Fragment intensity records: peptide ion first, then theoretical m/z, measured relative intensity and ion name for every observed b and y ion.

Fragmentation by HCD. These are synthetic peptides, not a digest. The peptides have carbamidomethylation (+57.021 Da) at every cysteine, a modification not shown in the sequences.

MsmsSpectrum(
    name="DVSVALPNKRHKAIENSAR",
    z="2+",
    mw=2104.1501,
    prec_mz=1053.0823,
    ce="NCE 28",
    msms=[
    (175.119, 117, "y(1)"),
    (447.231, 132, "y(4)"),
    (472.240, 30, "b(5)"),
    (576.274, 22, "y(5)"),
    (655.376, 29, "y(11)++"),
    (760.395, 34, "y(7)"),
    (760.924, 63, "y(13)++"),
    (765.449, 23, "b(14)++"),
    (817.466, 32, "y(14)++"),
    (852.984, 24, "y(15)++"),
    (888.490, 25, "y(8)"),
    (902.519, 33, "y(16)++"),
    (946.035, 57, "y(17)++"),
    (995.569, 1000, "y(18)++"),
    (1025.549, 65, "y(9)"),
    (1080.616, 54, "b(10)")
]
)

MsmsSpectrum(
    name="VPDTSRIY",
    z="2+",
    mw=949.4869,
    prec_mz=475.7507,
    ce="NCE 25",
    msms=[
    (182.081, 42, "y(1)"),
    (197.128, 34, "b(2)"),
    (295.165, 4, "y(2)"),
    (312.155, 11, "b(3)"),
    (328.672, 4, "b(6)++"),
    (377.690, 1, "y(6)++"),
    (385.214, 11, "b(7)++"),
    (413.203, 4, "b(4)"),
    (426.217, 1000, "y(7)++"),
    (451.266, 4, "y(3)"),
    (538.298, 25, "y(4)"),
    (639.346, 73, "y(5)"),
    (656.336, 5, "b(6)"),
    (754.373, 181, "y(6)"),
    (769.420, 8, "b(7)"),
    (851.426, 146, "y(7)")
]
)

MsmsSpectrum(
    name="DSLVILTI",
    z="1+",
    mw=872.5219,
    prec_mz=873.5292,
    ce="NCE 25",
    msms=[
    (233.150, 124, "y(2)"),
    (316.150, 264, "b(3)"),
    (415.219, 1000, "b(4)"),
    (528.303, 844, "b(5)"),
    (641.387, 312, "b(6)"),
    (742.435, 133, "b(7)")
]
)

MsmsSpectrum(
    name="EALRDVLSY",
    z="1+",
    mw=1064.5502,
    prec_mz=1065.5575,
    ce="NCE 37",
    msms=[
    (182.081, 68, "y(1)"),
    (201.087, 779, "b(2)"),
    (269.113, 143, "y(2)"),
    (314.171, 242, "b(3)"),
    (470.272, 548, "b(4)"),
    (585.299, 1000, "b(5)"),
    (596.293, 49, "y(5)"),
    (684.367, 178, "b(6)"),
    (752.394, 151, "y(6)"),
    (797.452, 206, "b(7)"),
    (865.478, 58, "y(7)"),
    (884.484, 491, "b(8)"),
    (936.515, 316, "y(8)")
]
)

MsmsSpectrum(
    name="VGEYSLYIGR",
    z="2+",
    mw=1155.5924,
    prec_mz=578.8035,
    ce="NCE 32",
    msms=[
    (157.097, 433, "b(2)"),
    (175.119, 74, "y(1)"),
    (232.140, 255, "y(2)"),
    (286.140, 446, "b(3)"),
    (311.190, 10, "y(5)++"),
    (345.224, 235, "y(3)"),
    (354.706, 4, "y(6)++"),
    (436.237, 24, "y(7)++"),
    (449.203, 39, "b(4)"),
    (508.288, 599, "y(4)"),
    (529.269, 3, "y(9)++"),
    (536.235, 11, "b(5)"),
    (621.372, 403, "y(5)"),
    (649.319, 11, "b(6)"),
    (708.404, 1000, "y(6)"),
    (812.383, 4, "b(7)"),
    (871.467, 678, "y(7)"),
    (982.488, 26, "b(9)"),
    (1000.510, 174, "y(8)"),
    (1057.531, 635, "y(9)")
]
)

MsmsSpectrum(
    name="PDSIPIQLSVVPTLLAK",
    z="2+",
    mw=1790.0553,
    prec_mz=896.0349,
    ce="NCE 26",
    msms=[
    (147.113, 45, "y(1)"),
    (213.087, 40, "b(2)"),
    (218.150, 35, "y(2)"),
    (300.119, 178, "b(3)"),
    (331.234, 38, "y(3)"),
    (413.203, 388, "b(4)"),
    (510.256, 29, "b(5)"),
    (584.869, 12, "y(11)++"),
    (623.340, 38, "b(6)"),
    (642.419, 270, "y(6)"),
    (689.937, 472, "y(13)++"),
    (741.487, 116, "y(7)"),
    (746.479, 31, "y(14)++"),
    (751.398, 61, "b(7)"),
    (840.555, 43, "y(8)"),
    (864.483, 90, "b(8)"),
    (927.587, 210, "y(9)"),
    (951.515, 33, "b(9)"),
    (1040.671, 147, "y(10)"),
    (1050.583, 26, "b(10)"),
    (1149.651, 122, "b(11)"),
    (1168.730, 102, "y(11)"),
    (1281.814, 38, "y(12)"),
    (1378.867, 1000, "y(13)"),
    (1460.836, 32, "b(14)")
]
)

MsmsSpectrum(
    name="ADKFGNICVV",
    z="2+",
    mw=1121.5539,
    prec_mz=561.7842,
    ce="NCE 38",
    msms=[
    (118.086, 496, "y(1)"),
    (187.071, 164, "b(2)"),
    (217.155, 459, "y(2)"),
    (315.166, 154, "b(3)"),
    (317.153, 43, "b(6)++"),
    (373.695, 33, "b(7)++"),
    (377.185, 93, "y(3)"),
    (462.235, 268, "b(4)"),
    (519.256, 156, "b(5)"),
    (633.299, 1000, "b(6)"),
    (746.383, 594, "b(7)"),
    (906.414, 137, "b(8)"),
    (936.497, 23, "y(8)")
]
)

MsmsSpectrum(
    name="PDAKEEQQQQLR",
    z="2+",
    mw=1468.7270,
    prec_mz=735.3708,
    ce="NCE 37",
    msms=[
    (175.119, 248, "y(1)"),
    (213.087, 616, "b(2)"),
    (284.124, 309, "b(3)"),
    (288.203, 112, "y(2)"),
    (412.219, 80, "b(4)"),
    (416.262, 104, "y(3)"),
    (527.744, 11, "b(9)++"),
    (541.262, 72, "b(5)"),
    (544.320, 167, "y(4)"),
    (593.812, 144, "y(9)++"),
    (629.331, 142, "y(10)++"),
    (670.304, 40, "b(6)"),
    (672.379, 257, "y(5)"),
    (686.844, 50, "y(11)++"),
    (798.363, 13, "b(7)"),
    (800.437, 396, "y(6)"),
    (926.421, 13, "b(8)"),
    (929.480, 646, "y(7)"),
    (1058.522, 1000, "y(8)"),
    (1186.617, 180, "y(9)"),
    (1257.655, 136, "y(10)"),
    (1372.682, 111, "y(11)")
]
)

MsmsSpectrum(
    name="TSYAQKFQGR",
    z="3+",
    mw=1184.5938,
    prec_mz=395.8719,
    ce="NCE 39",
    msms=[
    (175.119, 747, "y(1)"),
    (189.087, 114, "b(2)"),
    (232.140, 199, "y(2)"),
    (318.185, 121, "y(5)++"),
    (360.199, 328, "y(3)"),
    (417.733, 99, "y(7)++"),
    (507.267, 1000, "y(4)"),
    (635.362, 523, "y(5)"),
    (763.421, 255, "y(6)"),
    (834.458, 254, "y(7)")
]
)

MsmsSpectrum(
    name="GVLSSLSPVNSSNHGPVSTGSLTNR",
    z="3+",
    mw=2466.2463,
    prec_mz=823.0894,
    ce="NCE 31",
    msms=[
    (157.097, 162, "b(2)"),
    (175.119, 89, "y(1)"),
    (270.181, 177, "b(3)"),
    (289.162, 24, "y(2)"),
    (357.213, 84, "b(4)"),
    (390.210, 39, "y(3)"),
    (444.245, 46, "b(5)"),
    (503.294, 53, "y(4)"),
    (557.329, 33, "b(6)"),
    (590.326, 23, "y(5)"),
    (613.318, 27, "y(12)++"),
    (644.361, 25, "b(7)"),
    (647.347, 75, "y(6)"),
    (670.339, 14, "y(13)++"),
    (713.855, 36, "y(14)++"),
    (748.395, 68, "y(7)"),
    (757.371, 87, "y(15)++"),
    (767.386, 21, "b(16)++"),
    (814.393, 291, "y(16)++"),
    (835.427, 129, "y(8)"),
    (863.927, 51, "y(17)++"),
    (912.453, 1000, "y(18)++"),
    (955.969, 750, "y(19)++"),
    (1012.511, 184, "y(20)++"),
    (1031.548, 150, "y(10)"),
    (1056.027, 232, "y(21)++"),
    (1088.569, 258, "y(11)"),
    (1099.543, 293, "y(22)++"),
    (1156.085, 79, "y(23)++"),
    (1225.628, 87, "y(12)"),
    (1339.671, 40, "y(13)"),
    (1426.703, 32, "y(14)"),
    (1513.735, 18, "y(15)"),
    (1627.778, 20, "y(16)")
]
)

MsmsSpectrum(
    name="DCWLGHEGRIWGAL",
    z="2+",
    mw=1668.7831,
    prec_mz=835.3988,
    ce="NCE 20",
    msms=[
    (276.065, 100, "b(2)"),
    (446.240, 139, "y(4)"),
    (462.144, 200, "b(3)"),
    (548.288, 32, "y(10)++"),
    (556.241, 27, "b(9)++"),
    (559.324, 21, "y(5)"),
    (575.228, 82, "b(4)"),
    (604.830, 52, "y(11)++"),
    (612.783, 61, "b(10)++"),
    (632.250, 30, "b(5)"),
    (697.870, 166, "y(12)++"),
    (705.822, 513, "b(11)++"),
    (715.425, 22, "y(6)"),
    (734.333, 236, "b(12)++"),
    (769.852, 1000, "b(13)++"),
    (772.446, 143, "y(7)"),
    (777.885, 442, "y(13)++"),
    (898.351, 119, "b(7)"),
    (901.489, 140, "y(8)"),
    (1038.548, 113, "y(9)"),
    (1095.569, 330, "y(10)"),
    (1111.474, 46, "b(9)"),
    (1208.653, 121, "y(11)"),
    (1224.558, 131, "b(10)"),
    (1394.733, 32, "y(12)")
]
)

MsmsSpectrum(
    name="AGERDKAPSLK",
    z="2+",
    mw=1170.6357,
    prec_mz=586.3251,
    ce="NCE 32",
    msms=[
    (147.113, 614, "y(1)"),
    (260.197, 312, "y(2)"),
    (347.229, 85, "y(3)"),
    (364.688, 66, "b(7)++"),
    (413.214, 68, "b(8)++"),
    (414.210, 71, "b(4)"),
    (444.282, 634, "y(4)"),
    (456.730, 199, "b(9)++"),
    (457.775, 110, "y(8)++"),
    (513.272, 1000, "b(10)++"),
    (515.319, 134, "y(5)"),
    (529.237, 335, "b(5)"),
    (550.807, 98, "y(10)++"),
    (643.414, 188, "y(6)"),
    (657.331, 187, "b(6)"),
    (728.369, 767, "b(7)"),
    (825.421, 73, "b(8)"),
    (912.453, 158, "b(9)"),
    (1025.537, 434, "b(10)")
]
)

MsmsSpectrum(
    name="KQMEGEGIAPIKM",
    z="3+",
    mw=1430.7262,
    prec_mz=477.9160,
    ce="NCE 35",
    msms=[
    (150.058, 134, "y(1)"),
    (244.649, 639, "y(4)++"),
    (257.161, 40, "b(2)"),
    (278.153, 1000, "y(2)"),
    (280.167, 180, "y(5)++"),
    (287.636, 7, "b(5)++"),
    (352.158, 48, "b(6)++"),
    (380.668, 33, "b(7)++"),
    (388.201, 83, "b(3)"),
    (391.237, 141, "y(3)"),
    (437.210, 7, "b(8)++"),
    (488.290, 695, "y(4)"),
    (517.244, 62, "b(4)"),
    (559.327, 463, "y(5)"),
    (574.265, 106, "b(5)"),
    (672.411, 15, "y(6)"),
    (703.308, 74, "b(6)"),
    (729.433, 52, "y(7)"),
    (760.329, 506, "b(7)"),
    (873.413, 137, "b(8)"),
    (944.451, 18, "b(9)")
]
)

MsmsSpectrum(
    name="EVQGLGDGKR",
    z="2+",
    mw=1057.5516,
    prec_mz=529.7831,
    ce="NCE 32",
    msms=[
    (175.119, 1000, "y(1)"),
    (229.118, 365, "b(2)"),
    (415.728, 356, "y(8)++"),
    (465.262, 702, "y(9)++"),
    (584.304, 489, "b(6)"),
    (830.448, 330, "y(8)"),
    (884.447, 353, "b(9)")
]
)